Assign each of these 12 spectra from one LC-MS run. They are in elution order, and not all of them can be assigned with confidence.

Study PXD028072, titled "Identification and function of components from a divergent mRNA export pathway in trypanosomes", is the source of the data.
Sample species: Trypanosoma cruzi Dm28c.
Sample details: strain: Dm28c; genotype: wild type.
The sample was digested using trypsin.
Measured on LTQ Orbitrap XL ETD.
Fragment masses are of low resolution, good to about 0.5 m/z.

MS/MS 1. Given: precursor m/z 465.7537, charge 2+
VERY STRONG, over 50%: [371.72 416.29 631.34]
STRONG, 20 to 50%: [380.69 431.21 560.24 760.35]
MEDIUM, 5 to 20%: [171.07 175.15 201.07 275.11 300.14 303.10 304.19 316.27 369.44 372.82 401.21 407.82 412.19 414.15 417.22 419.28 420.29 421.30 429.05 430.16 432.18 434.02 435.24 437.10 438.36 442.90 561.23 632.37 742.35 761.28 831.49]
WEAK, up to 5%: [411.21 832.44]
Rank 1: VAEAEKQR (85%); else AVEAEKQR (10%)
More than one peptide fits the precursor and some of the fragments.
Modified residues: none
Chemical formula: C38H67N13O14
Backbone bonds with an ion: 7 of 7
Interpreted peaks (first sequence):
171.07,b2
175.15,y1
300.14,b3
303.10,y2
316.27,y5 2+
371.72,y6-H2O 2+
380.69,y6 2+
414.15,y3-NH3
416.29,y7 2+
431.21,y3
432.18,y3 isotope
560.24,y4
561.23,y4 isotope
631.34,y5
632.37,y5 isotope
742.35,y6-H2O
760.35,y6
761.28,y6 isotope
831.49,y7
832.44,y7 isotope

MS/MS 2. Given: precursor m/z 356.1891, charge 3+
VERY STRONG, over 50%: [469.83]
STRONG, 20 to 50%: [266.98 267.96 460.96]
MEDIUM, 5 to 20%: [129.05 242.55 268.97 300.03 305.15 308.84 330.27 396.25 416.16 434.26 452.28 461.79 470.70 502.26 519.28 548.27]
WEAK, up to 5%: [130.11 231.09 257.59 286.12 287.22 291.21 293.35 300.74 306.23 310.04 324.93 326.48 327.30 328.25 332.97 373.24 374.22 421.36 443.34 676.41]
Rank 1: KFDKNETGK (90%)
Modified residues: none
Chemical formula: C46H75N13O16
Backbone bonds with an ion: 7 of 8
Interpreted peaks:
129.05,y1-H2O
287.22,y3-H2O
305.15,y3
396.25,y7 2+
434.26,y4
460.96,b8 2+
469.83,y8 2+
519.28,b4
548.27,y5
676.41,y6

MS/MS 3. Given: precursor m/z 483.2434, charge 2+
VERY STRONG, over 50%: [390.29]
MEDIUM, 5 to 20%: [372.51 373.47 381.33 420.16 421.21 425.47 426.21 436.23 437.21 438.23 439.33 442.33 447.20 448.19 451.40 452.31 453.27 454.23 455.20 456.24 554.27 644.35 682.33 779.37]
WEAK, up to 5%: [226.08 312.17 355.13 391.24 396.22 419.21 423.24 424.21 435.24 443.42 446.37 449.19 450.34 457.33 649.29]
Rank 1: DAPQELHR (95%)
Modified residues: none
Chemical formula: C40H64N14O14
Backbone bonds with an ion: 4 of 7
Interpreted peaks:
312.17,y2
390.29,y6 2+
425.47,y3 or y7 2+
554.27,y4
682.33,y5
779.37,y6

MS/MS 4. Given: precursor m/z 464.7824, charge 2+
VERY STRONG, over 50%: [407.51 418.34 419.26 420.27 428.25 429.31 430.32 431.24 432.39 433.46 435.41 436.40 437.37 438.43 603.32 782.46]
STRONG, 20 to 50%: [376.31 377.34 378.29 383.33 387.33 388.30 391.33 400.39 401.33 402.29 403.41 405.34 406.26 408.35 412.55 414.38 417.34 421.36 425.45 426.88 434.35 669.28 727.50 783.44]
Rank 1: NSTRPLLK (70%); else another sequence or form (30%)
Interpreted peaks:
669.28,b6
727.50,y6
782.46,b7
783.44,b7 isotope

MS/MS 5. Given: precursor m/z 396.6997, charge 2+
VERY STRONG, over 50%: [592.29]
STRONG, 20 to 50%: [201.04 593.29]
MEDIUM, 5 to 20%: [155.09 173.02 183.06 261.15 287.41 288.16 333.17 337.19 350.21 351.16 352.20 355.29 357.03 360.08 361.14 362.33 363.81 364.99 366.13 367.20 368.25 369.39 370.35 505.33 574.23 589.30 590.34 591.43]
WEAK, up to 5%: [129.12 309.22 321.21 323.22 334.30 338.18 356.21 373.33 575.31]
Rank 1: AESLMNK (65%); else another sequence or form (35%)
Interpreted peaks:
129.12,y1-H2O
173.02,a2
183.06,b2-H2O
201.04,b2
261.15,y2
288.16,b3
361.14,y6 2+
505.33,y4
574.23,y5-H2O
592.29,y5
593.29,y5 isotope

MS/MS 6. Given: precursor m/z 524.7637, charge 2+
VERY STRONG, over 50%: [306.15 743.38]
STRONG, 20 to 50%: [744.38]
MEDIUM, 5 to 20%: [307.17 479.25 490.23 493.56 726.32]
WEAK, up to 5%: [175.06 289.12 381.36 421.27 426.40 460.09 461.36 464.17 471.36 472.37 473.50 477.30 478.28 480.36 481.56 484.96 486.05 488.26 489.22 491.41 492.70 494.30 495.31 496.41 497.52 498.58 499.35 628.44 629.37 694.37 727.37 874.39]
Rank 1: RQTLEDMR (65%); else another sequence or form (35%)
Interpreted peaks:
175.06,y1
289.12,y2-NH3
306.15,y2
421.27,y3
471.36,a4
628.44,b5
629.37,b5 isotope
726.32,b6-NH3
727.37,b6-NH3 isotope
743.38,b6
744.38,b6 isotope

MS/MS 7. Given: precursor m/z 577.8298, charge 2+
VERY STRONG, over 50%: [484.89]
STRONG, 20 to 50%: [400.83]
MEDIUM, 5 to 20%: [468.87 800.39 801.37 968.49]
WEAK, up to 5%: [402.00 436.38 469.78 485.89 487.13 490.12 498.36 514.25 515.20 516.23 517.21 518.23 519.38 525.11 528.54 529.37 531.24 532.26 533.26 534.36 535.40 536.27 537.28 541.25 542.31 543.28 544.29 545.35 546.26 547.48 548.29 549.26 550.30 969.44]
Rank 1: SVPAPESAIKR (80%); else another sequence or form (20%)
Interpreted peaks:
400.83,y7 2+
436.38,y8 2+
484.89,y9 2+
534.36,y10 2+
800.39,y7
801.37,y7 isotope
968.49,y9
969.44,y9 isotope

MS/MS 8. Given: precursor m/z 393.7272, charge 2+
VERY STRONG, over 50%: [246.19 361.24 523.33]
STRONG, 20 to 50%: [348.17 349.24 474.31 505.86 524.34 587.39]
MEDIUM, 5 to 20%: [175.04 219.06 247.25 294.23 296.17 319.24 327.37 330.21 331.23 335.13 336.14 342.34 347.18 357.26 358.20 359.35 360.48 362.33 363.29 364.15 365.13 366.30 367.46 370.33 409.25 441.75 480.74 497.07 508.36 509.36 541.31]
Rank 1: QALLDAR (95%)
Modified residues: none
Chemical formula: C33H59N11O11
Backbone bonds with an ion: 5 of 6
Interpreted peaks:
175.04,y1
246.19,y2
294.23,y5 2+
296.17,b3-NH3
361.24,y3
362.33,y3 isotope
409.25,b4-NH3
474.31,y4
523.33,b5-H2O
541.31,b5
587.39,y5

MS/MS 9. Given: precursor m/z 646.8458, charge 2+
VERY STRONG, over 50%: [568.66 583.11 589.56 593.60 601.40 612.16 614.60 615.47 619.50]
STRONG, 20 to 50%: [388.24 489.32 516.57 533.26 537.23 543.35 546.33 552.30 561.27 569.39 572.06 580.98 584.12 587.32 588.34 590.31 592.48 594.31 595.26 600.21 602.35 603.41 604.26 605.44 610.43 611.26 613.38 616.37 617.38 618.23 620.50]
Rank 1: not identified

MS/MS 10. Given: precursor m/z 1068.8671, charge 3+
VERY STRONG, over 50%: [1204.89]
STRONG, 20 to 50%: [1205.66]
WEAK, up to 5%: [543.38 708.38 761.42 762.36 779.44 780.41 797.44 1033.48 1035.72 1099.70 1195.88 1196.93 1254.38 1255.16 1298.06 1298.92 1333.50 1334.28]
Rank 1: no peptide assigned

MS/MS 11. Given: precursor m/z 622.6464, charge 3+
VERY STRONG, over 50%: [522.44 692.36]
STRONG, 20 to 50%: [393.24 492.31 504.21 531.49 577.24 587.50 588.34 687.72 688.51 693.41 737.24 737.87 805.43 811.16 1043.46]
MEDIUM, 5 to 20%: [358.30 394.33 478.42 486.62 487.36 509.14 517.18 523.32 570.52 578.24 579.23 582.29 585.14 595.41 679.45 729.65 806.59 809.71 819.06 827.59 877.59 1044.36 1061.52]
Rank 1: none found

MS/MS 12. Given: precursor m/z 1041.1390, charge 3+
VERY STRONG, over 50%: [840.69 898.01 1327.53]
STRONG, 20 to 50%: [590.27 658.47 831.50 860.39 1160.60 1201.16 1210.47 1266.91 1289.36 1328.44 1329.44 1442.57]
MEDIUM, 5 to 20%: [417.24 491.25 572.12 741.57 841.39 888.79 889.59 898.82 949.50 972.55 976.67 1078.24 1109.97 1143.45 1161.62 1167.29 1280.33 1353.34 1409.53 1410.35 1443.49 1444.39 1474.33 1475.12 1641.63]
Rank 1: no reliable match